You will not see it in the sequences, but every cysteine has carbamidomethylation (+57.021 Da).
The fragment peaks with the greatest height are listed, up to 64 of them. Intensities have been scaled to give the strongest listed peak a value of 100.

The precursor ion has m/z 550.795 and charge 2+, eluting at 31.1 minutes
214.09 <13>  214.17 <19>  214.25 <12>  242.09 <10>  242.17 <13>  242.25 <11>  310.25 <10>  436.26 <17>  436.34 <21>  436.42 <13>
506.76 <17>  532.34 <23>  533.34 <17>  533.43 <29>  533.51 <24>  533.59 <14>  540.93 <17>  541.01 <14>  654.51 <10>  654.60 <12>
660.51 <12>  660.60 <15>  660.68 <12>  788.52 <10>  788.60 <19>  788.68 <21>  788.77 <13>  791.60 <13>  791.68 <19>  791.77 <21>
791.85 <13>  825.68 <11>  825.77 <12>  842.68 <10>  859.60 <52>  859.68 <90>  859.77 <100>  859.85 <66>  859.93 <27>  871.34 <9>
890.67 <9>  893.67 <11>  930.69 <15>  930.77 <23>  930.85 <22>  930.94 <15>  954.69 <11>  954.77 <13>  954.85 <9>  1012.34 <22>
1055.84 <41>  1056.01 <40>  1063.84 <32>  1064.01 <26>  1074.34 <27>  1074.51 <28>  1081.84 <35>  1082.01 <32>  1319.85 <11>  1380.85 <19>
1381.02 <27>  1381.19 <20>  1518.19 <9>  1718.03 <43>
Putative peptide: no reliable match
Neutral mass: 1099.575 Da

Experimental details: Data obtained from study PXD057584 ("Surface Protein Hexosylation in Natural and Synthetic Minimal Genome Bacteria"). Species in the dataset: Mycoplasmoides genitalium G37 and Mycoplasma mycoides subsp. capri str. GM12. Stationary-phase cells grown in SP4 with maltose, PBS-washed, osmotically lysed, membranes pelleted at 36,000 x g; Rapigest, reduction/alkylation, trypsin/Lys-C digest, C18 cleanup; nanoLC C18 on Orbitrap Velos Pro, top-18 CID DDA. Sample conditions: strain: JCVI-Syn3A; material: membrane-enriched cell fraction; genotype: synthetic minimal genome; medium: SP4 medium with 3 mg/mL maltose; time: stationary phase; extract: trypsin/Lys-C digest, C18 cleanup. Protease used: trypsin. The instrument was LTQ Orbitrap Velos Pro. The fragment scans are low resolution (about ±0.5 m/z).